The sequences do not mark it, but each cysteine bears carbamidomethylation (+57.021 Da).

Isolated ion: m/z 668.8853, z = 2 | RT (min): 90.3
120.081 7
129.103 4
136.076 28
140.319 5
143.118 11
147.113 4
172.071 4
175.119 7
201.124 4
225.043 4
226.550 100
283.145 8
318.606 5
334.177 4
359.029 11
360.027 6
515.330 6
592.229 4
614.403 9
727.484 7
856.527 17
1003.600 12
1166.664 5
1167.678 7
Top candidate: AVYFELVQVLR
Estimated probability: 99%
Modified residues: none; Calculated mass: 1335.7551 Da; Share of listed intensity explained: 43%; Bond coverage: 7 of 10; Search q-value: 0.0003; Source protein: Exportin-1/Importin-beta-like domain-containing protein (FOMPIDRAFT_1163505, S8E4K2); Residues: 436-446; Precursor neutral mass: 1335.756 Da; Stretches of unproven order: A1-V2, Q8-L10
Peak labels: Imm-F = 120.081; Imm-Y = 136.076; a2 = 143.118; y1 = 175.119; b3 = 334.177; y4 = 515.330; y5 = 614.403; y6 = 727.484; y7 = 856.527; y8 = 1003.600; y9 = 1166.664; y9 isotope = 1167.678

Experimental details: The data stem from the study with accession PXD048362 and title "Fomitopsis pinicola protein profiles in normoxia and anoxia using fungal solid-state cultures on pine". Derived from Fomitopsis pinicola. Digestion of the proteins employed trypsin. Which instrument? Orbitrap Exploris 480.